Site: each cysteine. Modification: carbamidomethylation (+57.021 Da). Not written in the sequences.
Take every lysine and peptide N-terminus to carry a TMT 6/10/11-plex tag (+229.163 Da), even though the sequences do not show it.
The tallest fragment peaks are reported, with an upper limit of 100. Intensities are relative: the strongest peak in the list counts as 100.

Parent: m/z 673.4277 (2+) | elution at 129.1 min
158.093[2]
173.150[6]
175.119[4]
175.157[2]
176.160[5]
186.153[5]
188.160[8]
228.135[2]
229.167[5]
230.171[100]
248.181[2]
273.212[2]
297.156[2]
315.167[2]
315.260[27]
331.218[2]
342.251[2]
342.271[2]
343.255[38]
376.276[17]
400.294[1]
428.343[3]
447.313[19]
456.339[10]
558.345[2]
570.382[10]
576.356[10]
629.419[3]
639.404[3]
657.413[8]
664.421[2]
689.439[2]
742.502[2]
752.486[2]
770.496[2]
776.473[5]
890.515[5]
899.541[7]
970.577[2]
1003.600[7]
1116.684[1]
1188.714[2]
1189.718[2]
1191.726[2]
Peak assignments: {"228.135": "int(IN)", "230.171": "whole tag", "297.156": "int(INS-H2O)", "315.167": "int(INS)", "315.260": "a1", "343.255": "b1", "376.276": "y1", "428.343": "a2", "447.313": "y2", "456.339": "b2", "558.345": "y3-H2O", "570.382": "b3", "576.356": "y3", "629.419": "a4", "639.404": "b4-H2O", "657.413": "b4", "664.421": "p-H2O++", "689.439": "y4", "742.502": "a5", "752.486": "b5-H2O", "770.496": "b5", "776.473": "y5", "890.515": "y6", "899.541": "b6", "970.577": "b7", "1003.600": "y7"}
ID: IINSIEAK
Probability: 99%
Alternatives: n/a
Modifications: only the fixed ones | Theoretical neutral mass: 1344.8382 Da | Measured neutral mass: 1344.841 Da | Order taken from the database: none

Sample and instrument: Biological source: Emiliania huxleyi. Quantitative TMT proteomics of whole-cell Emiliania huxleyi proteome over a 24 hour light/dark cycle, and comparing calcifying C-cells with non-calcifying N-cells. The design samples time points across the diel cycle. Protein cleavage by trypsin. Precursors were fragmented using HCD; instrument: Q Exactive HF.